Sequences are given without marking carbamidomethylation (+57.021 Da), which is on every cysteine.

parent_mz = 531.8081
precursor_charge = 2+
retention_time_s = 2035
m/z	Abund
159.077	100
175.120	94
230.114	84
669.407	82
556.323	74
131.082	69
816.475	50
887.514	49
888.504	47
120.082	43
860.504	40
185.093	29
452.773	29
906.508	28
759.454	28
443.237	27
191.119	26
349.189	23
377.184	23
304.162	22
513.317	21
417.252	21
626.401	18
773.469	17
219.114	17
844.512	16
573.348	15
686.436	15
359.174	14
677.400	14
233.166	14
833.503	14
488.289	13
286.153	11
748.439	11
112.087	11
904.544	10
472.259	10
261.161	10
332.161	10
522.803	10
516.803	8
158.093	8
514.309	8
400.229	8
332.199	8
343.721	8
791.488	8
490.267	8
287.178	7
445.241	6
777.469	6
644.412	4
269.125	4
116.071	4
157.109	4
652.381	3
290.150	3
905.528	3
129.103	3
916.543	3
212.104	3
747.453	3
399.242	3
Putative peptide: SAAFLLRER, 0.99
Mods: none
Theoretical neutral mass: 1061.5982 Da
Error: +3.3 ppm
Explained intensity: 83%
Source protein: Beta-glucuronidase (GUSB, P08236)
Protein positions: 617-625
Protein's organism: Homo sapiens
Identified fragments:
mz,ion
112.087,immonium R-NH3
120.082,immonium F
131.082,a2+
157.109,y1-H2O+
158.093,y1-NH3+
159.077,b2+
175.120,y1+
191.119,int AF-CO
212.104,b3-H2O+
219.114,int AF
230.114,b3+
233.166,int FL-CO
261.161,int FL
286.153,y2-H2O+
287.178,y4++
290.150,int AAF
304.162,y2+
332.199,int AFL
343.721,y5++
349.189,a4+
359.174,b4-H2O+
377.184,b4+
417.252,y6++
443.237,y3-NH3+
452.773,y7++
472.259,b5-H2O+
488.289,y8++
490.267,b5+
522.803,precursor-H2O++
556.323,y4-NH3+
573.348,y4+
669.407,y5-NH3+
686.436,y5+
759.454,b7+
816.475,y6-NH3+
833.503,y6+
860.504,a8+
887.514,y7-NH3+
888.504,b8+
904.544,y7+

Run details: Organism(s): Homo sapiens. Peptides were produced with trypsin as the protease. The technique used to fragment the peptides was HCD.